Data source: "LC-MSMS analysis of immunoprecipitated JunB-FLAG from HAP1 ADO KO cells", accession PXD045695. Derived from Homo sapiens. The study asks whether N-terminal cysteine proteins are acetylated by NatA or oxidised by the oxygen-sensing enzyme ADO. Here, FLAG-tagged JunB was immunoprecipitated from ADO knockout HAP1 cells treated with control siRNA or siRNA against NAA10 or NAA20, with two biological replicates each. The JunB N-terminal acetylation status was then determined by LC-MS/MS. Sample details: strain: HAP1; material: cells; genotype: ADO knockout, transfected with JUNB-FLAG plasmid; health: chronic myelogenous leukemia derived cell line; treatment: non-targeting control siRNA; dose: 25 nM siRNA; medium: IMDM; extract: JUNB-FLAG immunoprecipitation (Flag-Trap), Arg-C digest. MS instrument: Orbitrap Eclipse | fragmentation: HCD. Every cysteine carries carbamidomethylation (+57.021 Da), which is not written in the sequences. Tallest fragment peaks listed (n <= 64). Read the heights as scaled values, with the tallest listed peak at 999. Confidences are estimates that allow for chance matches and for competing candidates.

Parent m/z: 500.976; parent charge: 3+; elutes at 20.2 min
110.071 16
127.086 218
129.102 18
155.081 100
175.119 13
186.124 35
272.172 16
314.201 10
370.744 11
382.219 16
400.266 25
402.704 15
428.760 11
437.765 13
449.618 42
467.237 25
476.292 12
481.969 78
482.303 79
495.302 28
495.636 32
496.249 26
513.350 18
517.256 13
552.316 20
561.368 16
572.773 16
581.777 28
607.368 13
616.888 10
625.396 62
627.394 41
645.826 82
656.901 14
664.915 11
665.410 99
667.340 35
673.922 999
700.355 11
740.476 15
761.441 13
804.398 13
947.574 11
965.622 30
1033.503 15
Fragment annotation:
a2	127.086
b2	155.081
y1	175.119
y2	272.172
y5²⁺	314.201
y6²⁺	370.744
internal PQR	382.219
y3	400.266
b8-H2O²⁺	428.760
b8²⁺	437.765
y11³⁺	449.618
y12³⁺	481.969
y12³⁺ iso1	482.303
prec-NH3³⁺	495.302
prec-NH3³⁺ iso1	495.636
y4	513.350
y9²⁺	561.368
internal PQRPK	607.368
y10-NH3²⁺	616.888
y10²⁺	625.396
y5	627.394
y11-NH3²⁺	665.410
y11²⁺	673.922
y6	740.476
b7	761.441
y8	965.622
Best hit: GPPQRPKLNLKPR (99%)
Molecular formula: C67H117N23O16 | Calculated mass: 1499.9049 Da | Cleavages seen: 11 of 12 | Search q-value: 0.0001 | Species: Homo sapiens | Neutral mass: 1499.906 Da